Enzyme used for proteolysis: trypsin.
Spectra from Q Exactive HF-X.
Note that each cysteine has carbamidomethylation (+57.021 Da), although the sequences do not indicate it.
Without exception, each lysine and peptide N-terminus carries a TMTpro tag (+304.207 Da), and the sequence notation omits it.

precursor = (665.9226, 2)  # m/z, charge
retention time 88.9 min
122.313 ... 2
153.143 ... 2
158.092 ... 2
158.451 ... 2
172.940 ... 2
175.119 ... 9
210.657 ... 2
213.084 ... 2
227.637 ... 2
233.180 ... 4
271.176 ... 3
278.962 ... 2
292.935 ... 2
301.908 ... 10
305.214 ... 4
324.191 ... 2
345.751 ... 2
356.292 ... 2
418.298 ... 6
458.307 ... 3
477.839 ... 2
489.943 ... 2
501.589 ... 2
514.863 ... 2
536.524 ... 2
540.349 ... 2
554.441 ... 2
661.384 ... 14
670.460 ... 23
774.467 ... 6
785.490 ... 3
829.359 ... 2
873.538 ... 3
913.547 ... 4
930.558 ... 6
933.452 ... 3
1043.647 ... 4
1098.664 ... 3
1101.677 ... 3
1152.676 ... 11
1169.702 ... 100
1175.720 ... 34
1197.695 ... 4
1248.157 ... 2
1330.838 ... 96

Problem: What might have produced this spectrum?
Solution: IQDIVGILR
Estimated probability: 99%

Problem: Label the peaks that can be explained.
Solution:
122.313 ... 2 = unknown
153.143 ... 2 = unknown
158.092 ... 2 = y1-NH3
158.451 ... 2 = unknown
172.940 ... 2 = unknown
175.119 ... 9 = y1
210.657 ... 2 = unknown
213.084 ... 2 = unknown
227.637 ... 2 = unknown
233.180 ... 4 = unknown
271.176 ... 3 = y2-NH3
278.962 ... 2 = unknown
292.935 ... 2 = unknown
301.908 ... 10 = unknown
305.214 ... 4 = whole tag
324.191 ... 2 = unknown
345.751 ... 2 = unknown
356.292 ... 2 = unknown
418.298 ... 6 = b1
458.307 ... 3 = y4
477.839 ... 2 = unknown
489.943 ... 2 = unknown
501.589 ... 2 = unknown
514.863 ... 2 = unknown
536.524 ... 2 = unknown
540.349 ... 2 = y5-NH3
554.441 ... 2 = unknown
661.384 ... 14 = b3
670.460 ... 23 = y6
774.467 ... 6 = b4
785.490 ... 3 = y7
829.359 ... 2 = unknown
873.538 ... 3 = b5
913.547 ... 4 = y8
930.558 ... 6 = b6
933.452 ... 3 = unknown
1043.647 ... 4 = b7
1098.664 ... 3 = unknown
1101.677 ... 3 = unknown
1152.676 ... 11 = unknown
1169.702 ... 100 = unknown
1175.720 ... 34 = unknown
1197.695 ... 4 = unknown
1248.157 ... 2 = unknown
1330.838 ... 96 = prec

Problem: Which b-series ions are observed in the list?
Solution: b1, b3, b4, b5, b6 and b7.

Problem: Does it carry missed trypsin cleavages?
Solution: Zero missed sites.

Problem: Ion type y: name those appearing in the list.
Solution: y1, y4, y6, y7 and y8.